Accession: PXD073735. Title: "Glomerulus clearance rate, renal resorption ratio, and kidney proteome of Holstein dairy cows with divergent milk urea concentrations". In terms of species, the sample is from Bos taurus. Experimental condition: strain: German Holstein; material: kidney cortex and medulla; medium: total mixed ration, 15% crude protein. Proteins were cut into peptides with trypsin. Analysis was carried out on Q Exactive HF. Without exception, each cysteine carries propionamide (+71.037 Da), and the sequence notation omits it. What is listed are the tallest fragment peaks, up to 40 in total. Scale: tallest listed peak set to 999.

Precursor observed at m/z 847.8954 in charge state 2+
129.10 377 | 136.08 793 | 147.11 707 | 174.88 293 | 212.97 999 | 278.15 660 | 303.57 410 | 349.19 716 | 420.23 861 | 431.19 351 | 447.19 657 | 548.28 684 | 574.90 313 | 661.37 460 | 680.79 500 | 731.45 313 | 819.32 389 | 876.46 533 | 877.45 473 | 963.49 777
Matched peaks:
* 129.10 = y1-H2O
* 136.08 = imm Y
* 147.11 = y1
* 278.15 = y2
* 349.19 = y3
* 420.23 = y4
* 447.19 = b4
* 548.28 = y5
* 661.37 = y6
* 819.32 = b8
* 876.46 = y8
* 963.49 = y9
Best hit: (pyro)-QAYTGNNSSQIQAAMK - 99%
Precursor error: +1.9 ppm
Explained intensity: 68%
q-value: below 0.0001
Precursor neutral mass: 1693.776 Da
Order not fixed by the main ion series: Q1-T4, G5-N7, S9-Q10